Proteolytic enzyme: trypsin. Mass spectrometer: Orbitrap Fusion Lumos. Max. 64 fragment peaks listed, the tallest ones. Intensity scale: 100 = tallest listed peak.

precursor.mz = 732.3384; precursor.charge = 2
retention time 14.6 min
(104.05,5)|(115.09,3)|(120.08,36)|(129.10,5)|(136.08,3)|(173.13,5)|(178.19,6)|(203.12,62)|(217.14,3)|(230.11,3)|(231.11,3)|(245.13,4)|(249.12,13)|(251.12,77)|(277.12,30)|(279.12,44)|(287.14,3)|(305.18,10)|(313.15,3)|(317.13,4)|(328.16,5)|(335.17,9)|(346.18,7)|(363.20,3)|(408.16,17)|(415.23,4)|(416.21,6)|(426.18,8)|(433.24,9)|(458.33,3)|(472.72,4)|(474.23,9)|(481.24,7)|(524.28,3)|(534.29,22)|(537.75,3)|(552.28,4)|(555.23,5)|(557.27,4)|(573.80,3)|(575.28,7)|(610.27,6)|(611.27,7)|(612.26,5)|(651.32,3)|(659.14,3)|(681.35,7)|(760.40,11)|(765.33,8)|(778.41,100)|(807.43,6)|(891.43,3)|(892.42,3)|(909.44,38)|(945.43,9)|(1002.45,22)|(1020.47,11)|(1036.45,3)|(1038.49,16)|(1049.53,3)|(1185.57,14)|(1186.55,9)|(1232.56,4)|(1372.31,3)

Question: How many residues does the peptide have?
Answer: A total of 12 residues.

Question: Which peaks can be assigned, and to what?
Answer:
| m/z | ion |
|---|---|
| 778.41 | y7 |
| 251.12 | a2 |
| 279.12 | b2 |
| 909.44 | y8 |
| 120.08 | imm F |
| 277.12 | int(FE) |
| 534.29 | y5 |
| 408.16 | int(MFE) |
| 1038.49 | y9 |
| 249.12 | int(FT) |
| 760.40 | y7-H2O |
| 1020.47 | y9-H2O |
| 305.18 | y3 |
| 474.23 | int(PFTQ) |
| 433.24 | y4 |
| 426.18 | b3 |
| 346.18 | int(PFT) |
| 575.28 | int(PFTQT) |
| 681.35 | y6 |
| 416.21 | y4-NH3 |
| 104.05 | imm M |
| 129.10 | y1-H2O |
| 555.23 | b4 |
| 328.16 | int(PFT-H2O) |
| 415.23 | y4-H2O |
| 245.13 | int(PF) |
| 892.42 | y8-NH3 |
| 891.43 | y8-H2O |
| 217.14 | int(PF-CO) |
| 231.11 | int(FT-H2O) |
| 230.11 | int(TQ) |

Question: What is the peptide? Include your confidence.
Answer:
1. FMFEMPFTQTGK: 0.99

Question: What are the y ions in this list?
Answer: y3, y4, y5, y6, y7, y8 and y9.

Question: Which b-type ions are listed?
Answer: b2, b3 and b4.